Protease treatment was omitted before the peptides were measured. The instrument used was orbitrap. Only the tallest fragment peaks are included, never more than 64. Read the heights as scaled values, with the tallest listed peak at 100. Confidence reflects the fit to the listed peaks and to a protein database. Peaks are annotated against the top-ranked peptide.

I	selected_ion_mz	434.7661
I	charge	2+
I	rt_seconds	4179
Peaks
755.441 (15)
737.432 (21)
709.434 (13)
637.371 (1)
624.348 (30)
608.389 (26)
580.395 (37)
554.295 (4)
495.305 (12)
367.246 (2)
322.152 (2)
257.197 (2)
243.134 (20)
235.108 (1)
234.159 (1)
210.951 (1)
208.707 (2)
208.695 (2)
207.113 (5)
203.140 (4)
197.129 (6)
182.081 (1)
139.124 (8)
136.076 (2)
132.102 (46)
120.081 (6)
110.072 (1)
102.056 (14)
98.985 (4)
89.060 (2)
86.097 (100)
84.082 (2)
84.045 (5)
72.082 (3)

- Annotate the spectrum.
    84.045 imm. E-H2O
  86.097 imm. L/I
  102.056 imm. E
  132.102 y1+
  243.134 y2-H2O+
  367.246 b3+
  495.305 b5+
  580.395 a6+
  608.389 b6+
  624.348 internal PRAGLE
  709.434 a7+
  737.432 b7+
  755.441 y7+

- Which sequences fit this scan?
  1. LPRAGLEL (confidence 0.95)